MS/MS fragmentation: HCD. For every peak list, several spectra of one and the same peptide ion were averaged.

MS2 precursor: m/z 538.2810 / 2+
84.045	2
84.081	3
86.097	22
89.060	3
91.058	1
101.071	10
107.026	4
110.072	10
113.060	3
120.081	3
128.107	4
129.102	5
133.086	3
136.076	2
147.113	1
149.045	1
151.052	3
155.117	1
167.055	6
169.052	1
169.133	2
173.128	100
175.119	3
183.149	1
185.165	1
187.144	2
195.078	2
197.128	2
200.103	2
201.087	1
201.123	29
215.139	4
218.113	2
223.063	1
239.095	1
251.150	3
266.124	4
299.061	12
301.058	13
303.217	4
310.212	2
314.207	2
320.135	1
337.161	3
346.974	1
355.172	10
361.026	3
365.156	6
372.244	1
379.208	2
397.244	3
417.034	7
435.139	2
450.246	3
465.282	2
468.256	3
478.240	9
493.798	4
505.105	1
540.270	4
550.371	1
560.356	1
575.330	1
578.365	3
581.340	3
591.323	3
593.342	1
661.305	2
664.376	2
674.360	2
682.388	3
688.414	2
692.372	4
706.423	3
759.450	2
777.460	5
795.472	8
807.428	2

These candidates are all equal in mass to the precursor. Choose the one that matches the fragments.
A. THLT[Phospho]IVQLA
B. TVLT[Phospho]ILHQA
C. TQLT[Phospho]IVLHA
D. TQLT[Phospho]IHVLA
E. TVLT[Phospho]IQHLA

B, peptide TVLT[Phospho]ILHQA. A count of matched b and y ions gives 0 for A, 6 for B, 0 for C, 0 for D and 4 for E.

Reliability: 85%
Other candidates: T[Phospho]VLTILHQA - 10%
Fragment assignments (first sequence): Imm-Q-NH3 at 84.045 | Imm-L/I at 86.097 | Imm-Q at 101.071 | Imm-H at 110.072 | a2 at 173.128 | y2-H2O at 200.103 | y2-NH3 at 201.087 | b2 at 201.123 | y2 at 218.113 | internal LH at 251.150 | internal HQ at 266.124 | b3 at 314.207 | y3-H2O at 337.161 | y3 at 355.172 | internal LHQ at 379.208 | b4-H3PO4 at 397.244 | y4-H2O at 450.246 | y4 at 468.256 | y5 at 581.340 | y6-H3PO4 at 664.376 | y7-H3PO4 at 777.460